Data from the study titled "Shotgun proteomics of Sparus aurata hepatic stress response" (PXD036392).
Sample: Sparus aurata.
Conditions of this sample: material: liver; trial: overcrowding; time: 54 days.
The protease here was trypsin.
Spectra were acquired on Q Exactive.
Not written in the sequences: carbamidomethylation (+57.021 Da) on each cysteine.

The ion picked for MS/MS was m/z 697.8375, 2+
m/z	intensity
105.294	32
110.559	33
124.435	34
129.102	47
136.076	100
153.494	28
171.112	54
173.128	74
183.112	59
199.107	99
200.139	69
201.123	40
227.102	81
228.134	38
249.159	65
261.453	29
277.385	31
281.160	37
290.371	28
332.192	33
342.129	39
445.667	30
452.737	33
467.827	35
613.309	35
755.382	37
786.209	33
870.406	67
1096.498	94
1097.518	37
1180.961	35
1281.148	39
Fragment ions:
  613.309 y5
  755.382 y7
  870.406 y8
  1096.498 y10
  228.134 b2
  281.160 b3-H2O
  200.139 a2
  342.129 int. PED
  136.076 imm(Y)
Leading candidate: QVAPEDAAAFYGR (fairly confident)
Chemical formula: C62H91N17O20 | Mass error: -1.6 ppm | Intensity explained: 34% | Backbone bonds with an ion: 5 of 12 | Precursor neutral mass: 1393.660 Da | Order taken from the database: Q1-V2, P4-E5, A9-R13